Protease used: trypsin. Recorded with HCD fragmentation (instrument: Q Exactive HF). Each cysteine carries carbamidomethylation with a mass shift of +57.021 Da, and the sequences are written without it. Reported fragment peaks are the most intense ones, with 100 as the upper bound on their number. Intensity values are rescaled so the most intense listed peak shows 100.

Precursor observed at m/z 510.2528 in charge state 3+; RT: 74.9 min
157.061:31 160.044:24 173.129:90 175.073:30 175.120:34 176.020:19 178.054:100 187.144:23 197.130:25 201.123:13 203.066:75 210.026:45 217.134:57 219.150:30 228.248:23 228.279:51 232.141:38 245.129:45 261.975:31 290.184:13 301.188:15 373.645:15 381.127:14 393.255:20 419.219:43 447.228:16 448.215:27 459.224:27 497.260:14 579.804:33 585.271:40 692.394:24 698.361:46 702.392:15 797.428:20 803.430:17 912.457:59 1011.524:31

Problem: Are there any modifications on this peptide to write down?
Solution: Yes, record deamidation on N12.

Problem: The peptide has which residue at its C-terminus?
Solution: Arginine, R.

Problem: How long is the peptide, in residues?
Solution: It contains 14 residues.

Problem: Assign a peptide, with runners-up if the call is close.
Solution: SDAPFVDVIHTN(deam)GR (prob. 98%)

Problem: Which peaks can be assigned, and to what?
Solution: [(175.073, "a2"), (175.120, "y1"), (203.066, "b2"), (232.141, "y2"), (419.219, "y11+++"), (448.215, "y4"), (459.224, "internal-PFVD"), (497.260, "y9-H2O++"), (579.804, "y10++"), (585.271, "y5"), (698.361, "y6"), (797.428, "y7"), (912.457, "y8"), (1011.524, "y9")]